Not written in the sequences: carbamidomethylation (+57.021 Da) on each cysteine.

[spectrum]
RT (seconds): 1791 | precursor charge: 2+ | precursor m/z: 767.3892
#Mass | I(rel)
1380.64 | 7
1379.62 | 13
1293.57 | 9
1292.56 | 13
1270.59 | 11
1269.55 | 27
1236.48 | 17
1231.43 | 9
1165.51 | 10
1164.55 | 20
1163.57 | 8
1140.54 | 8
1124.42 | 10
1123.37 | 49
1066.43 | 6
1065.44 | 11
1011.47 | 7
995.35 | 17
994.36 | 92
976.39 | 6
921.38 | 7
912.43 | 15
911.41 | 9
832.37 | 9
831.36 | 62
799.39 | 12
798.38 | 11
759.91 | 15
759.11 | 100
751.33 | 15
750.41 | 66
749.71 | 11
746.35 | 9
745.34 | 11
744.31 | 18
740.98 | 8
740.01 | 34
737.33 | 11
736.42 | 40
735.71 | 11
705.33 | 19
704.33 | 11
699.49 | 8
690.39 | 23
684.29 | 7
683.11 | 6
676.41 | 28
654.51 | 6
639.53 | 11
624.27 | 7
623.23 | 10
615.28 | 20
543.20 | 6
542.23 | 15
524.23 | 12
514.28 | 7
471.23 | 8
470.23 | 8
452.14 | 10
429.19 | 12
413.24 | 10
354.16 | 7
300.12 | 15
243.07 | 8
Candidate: HQEEVINTLVQSH
Match probability: 0.99
Mods: none
Molecular formula: C65H104N20O23
Calculated mass: 1532.7583 Da
Bond coverage: 7 of 12
Precursor neutral mass: 1532.764 Da
Order not fixed by the main ion series: H1-E4, T8-L9, S12-H13
Peaks accounted for: 243.07 is y2 | 354.16 is y3-NH3 | 452.14 is y4-H2O | 470.23 is y4 | 524.23 is b4 | 623.23 is b5 | 684.29 is y6 | 736.42 is b6 | 737.33 is b6 iso1 | 798.38 is y7 | 911.41 is y8 | 1163.57 is b10 | 1379.62 is y12-NH3 | 1380.64 is y12-NH3 iso1

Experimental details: Sample conditions: run type: standard; material: synthetic tryptic peptide pool. Acquisition: CID on Orbitrap Fusion ETD. Low-resolution MS/MS; allow 0.5 m/z on fragment masses. Source: synthetic peptides.